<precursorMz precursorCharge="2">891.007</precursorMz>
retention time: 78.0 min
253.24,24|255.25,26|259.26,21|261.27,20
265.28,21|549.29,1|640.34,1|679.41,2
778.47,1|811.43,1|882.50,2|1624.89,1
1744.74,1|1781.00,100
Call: [+304.2071]-EDNAGVIVNNK[+304.2071]
Match probability: 0.85
Modifications: a TMTpro tag on the N-terminus and a TMTpro tag on K11
Calculated monoisotopic mass: 1779.9976 Da
Explained intensity: 48%
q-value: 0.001
Precursor neutral mass: 1779.999 Da
Cleavage: one end was not made by the enzyme
Marked peaks: b2+ = 549.29; y3+ = 679.41; y4+ = 778.47; precursor-NH3++ = 882.50; precursor+ = 1781.00

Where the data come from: The specimen is from Cricetulus griseus. The sample: run type: fraction series; strain: CHO-K1 GS; material: cells; extract: tryptic peptides, high pH reversed-phase fraction; fraction: fraction 2. Proteins were cut into peptides with trypsin. These spectra were measured on timsTOF Pro.